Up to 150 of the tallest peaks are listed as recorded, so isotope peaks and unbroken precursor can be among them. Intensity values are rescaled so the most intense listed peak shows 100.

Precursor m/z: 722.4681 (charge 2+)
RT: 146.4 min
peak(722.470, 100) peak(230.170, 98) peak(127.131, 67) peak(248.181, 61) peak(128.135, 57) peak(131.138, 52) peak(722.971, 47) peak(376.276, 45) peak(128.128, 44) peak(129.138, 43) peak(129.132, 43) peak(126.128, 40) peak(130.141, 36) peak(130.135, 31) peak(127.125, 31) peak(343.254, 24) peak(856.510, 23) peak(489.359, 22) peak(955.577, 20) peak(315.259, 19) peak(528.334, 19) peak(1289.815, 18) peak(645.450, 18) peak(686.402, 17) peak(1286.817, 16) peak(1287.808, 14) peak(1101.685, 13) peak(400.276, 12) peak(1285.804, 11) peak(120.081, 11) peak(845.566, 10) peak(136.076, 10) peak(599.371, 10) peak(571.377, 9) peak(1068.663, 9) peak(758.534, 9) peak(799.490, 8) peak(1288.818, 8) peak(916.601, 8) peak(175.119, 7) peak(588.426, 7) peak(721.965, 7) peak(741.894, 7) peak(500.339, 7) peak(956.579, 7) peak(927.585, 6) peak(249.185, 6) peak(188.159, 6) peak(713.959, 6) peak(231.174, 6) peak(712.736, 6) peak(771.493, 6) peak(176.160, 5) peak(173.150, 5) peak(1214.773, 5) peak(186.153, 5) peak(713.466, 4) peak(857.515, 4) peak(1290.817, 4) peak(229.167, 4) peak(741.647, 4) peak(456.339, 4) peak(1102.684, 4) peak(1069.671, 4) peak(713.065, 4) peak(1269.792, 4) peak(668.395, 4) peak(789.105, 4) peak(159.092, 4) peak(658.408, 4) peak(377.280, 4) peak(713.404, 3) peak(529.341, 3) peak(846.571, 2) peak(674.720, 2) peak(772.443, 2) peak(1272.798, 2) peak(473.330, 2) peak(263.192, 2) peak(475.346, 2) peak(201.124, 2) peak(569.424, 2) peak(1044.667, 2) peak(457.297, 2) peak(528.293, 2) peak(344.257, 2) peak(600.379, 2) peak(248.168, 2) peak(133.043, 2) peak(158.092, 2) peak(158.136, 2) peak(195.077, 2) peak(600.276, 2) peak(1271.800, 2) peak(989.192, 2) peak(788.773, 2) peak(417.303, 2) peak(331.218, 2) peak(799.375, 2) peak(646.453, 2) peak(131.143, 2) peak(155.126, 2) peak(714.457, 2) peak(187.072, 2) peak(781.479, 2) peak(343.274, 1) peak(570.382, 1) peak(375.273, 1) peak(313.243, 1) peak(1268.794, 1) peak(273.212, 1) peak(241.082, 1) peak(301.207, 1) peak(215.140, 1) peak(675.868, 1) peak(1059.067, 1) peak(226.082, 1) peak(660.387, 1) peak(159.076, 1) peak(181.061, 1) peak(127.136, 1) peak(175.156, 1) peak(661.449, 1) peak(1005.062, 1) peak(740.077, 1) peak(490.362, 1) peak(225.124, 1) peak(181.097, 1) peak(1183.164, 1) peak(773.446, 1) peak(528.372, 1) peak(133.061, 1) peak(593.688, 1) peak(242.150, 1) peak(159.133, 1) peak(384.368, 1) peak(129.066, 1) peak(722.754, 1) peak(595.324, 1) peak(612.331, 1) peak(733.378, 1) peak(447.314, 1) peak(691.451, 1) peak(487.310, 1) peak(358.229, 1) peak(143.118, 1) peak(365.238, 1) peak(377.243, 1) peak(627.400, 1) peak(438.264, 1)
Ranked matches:
* (tmt)-LGQASLGVIK(tmt) (high, 99%)
Formula: C60[13C]8H120N14[15N]2O17 | Protein match: Nucleolar complex protein 3 homolog (NOC3L, Q8WTT2) | Taxon: Homo sapiens | Measured neutral mass: 1442.922 Da | Order not shown by the fragments: none
Interpreted peaks: 722.470 precursor^2, 230.170 intact tag, 127.131 reporter, 128.135 reporter, 131.138 reporter, 722.971 precursor^2 M+1, 376.276 y1, 128.128 reporter, 129.138 reporter, 129.132 reporter, 126.128 reporter, 130.141 reporter, 130.135 reporter, 127.125 reporter, 343.254 b1, 856.510 b7, 489.359 y2, 955.577 b8, 315.259 a1, 528.334 b3, 645.450 y4, 686.402 b5, 1101.685 y9, 400.276 b2, 845.566 y6, 599.371 b4, 571.377 a4, 1068.663 b9, 758.534 y5, 799.490 b6, 916.601 y7, 588.426 y3, 500.339 a3, 956.579 b8 M+1, 927.585 a8, 713.959 precursor-NH3^2, 231.174 intact tag M+1, 771.493 a6, 713.466 precursor-H2O^2, 857.515 b7 M+1, 1102.684 y9 M+1, 1069.671 b9 M+1, 668.395 b5-H2O, 658.408 a5, 377.280 y1 M+1, 529.341 b3 M+1, 846.571 y6 M+1, 201.124 int. SL, 1044.667 y8, 344.257 b1 M+1, 600.379 b4 M+1, 646.453 y4 M+1, 131.143 reporter, 714.457 precursor-NH3^2 M+1, 781.479 b6-H2O, 159.076 int. AS, 127.136 reporter, 490.362 y2 M+1

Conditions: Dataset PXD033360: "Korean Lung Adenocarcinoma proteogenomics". Species of origin: Homo sapiens. The sample: material: lung tissue; clinical group: never-smoker lung adenocarcinoma without EGFR or ALK alteration; extract: tryptic peptides, high-pH reversed-phase fraction, global proteome; fraction: 23. Digestion enzyme: trypsin. The instrument was Q Exactive, and the fragmentation method was HCD.